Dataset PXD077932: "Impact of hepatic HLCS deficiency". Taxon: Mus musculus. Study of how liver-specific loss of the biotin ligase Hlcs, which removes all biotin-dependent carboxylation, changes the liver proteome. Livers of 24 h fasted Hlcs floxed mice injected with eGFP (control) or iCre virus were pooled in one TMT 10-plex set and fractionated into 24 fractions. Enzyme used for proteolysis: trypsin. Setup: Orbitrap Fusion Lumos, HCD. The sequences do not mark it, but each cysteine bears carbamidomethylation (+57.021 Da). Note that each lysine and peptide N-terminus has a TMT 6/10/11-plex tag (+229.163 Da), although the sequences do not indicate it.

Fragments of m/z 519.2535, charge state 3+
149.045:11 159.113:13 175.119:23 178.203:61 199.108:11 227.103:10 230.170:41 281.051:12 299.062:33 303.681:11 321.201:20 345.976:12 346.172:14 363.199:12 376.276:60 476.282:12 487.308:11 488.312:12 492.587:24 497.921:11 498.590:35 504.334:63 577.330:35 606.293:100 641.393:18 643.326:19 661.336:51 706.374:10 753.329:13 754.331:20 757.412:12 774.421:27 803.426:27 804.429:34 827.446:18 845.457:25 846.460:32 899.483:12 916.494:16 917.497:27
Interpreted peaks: 175.119 is y1+ +R; 363.199 is y3+ +TS; 476.282 is y4+ +I; 577.330 is y5+ +T; 706.374 is y6+ +E; 803.426 is y7+ +P; 606.293 is b4+; 753.329 is b5+ +M(+15.99); 346.172 is y3-NH3+; 497.921 is precursor-CH4SO+++; 230.170 is whole tag
Best candidate: SSSDM(+15.99)PETITSR, near certain
Modifications: oxidation on M5
Elemental formula: C59[13C]4H107N16[15N]O26S
Precursor mass error: -0.8 ppm
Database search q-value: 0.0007
Order not fixed by the main ion series: S1-D4, T10-S11